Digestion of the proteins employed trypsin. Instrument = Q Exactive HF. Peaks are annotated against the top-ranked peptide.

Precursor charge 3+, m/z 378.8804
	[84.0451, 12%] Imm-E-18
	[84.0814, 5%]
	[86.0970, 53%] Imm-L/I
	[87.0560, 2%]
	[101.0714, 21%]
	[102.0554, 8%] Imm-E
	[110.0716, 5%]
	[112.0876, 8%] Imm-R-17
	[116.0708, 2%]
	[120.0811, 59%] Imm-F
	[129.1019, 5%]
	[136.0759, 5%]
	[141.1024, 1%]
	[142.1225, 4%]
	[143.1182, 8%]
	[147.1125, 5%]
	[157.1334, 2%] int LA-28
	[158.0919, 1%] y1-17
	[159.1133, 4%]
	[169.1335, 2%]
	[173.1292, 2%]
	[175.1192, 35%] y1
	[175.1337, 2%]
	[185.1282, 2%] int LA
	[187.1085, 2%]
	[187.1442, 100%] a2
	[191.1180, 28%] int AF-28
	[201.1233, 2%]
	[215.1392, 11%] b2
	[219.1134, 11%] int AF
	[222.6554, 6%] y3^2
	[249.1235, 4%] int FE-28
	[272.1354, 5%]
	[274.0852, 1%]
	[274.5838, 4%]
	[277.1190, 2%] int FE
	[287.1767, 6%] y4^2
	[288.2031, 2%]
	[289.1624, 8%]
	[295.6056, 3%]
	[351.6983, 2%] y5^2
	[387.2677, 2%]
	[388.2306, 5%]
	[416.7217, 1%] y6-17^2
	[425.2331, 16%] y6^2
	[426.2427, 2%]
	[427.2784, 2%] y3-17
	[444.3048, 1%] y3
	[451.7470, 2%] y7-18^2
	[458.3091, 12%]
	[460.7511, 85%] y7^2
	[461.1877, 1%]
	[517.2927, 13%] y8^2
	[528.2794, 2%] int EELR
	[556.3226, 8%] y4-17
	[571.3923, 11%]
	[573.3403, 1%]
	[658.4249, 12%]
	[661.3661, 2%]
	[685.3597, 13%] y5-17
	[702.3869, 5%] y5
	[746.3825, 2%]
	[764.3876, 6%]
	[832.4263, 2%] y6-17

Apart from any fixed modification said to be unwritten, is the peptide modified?
No, none to report.

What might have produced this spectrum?
TLAFEELRR
P(correct): 99%

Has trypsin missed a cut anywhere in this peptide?
1, located after R8.

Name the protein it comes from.
Eukaryotic translation initiation factor 4 gamma 1 (Eif4g1, Q6NZJ6), residues 1437 to 1445.

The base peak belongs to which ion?
The ion a2 gives the peak at m/z 187.1442; it corresponds to the first 2 residues (TL), charge 1+, minus CO.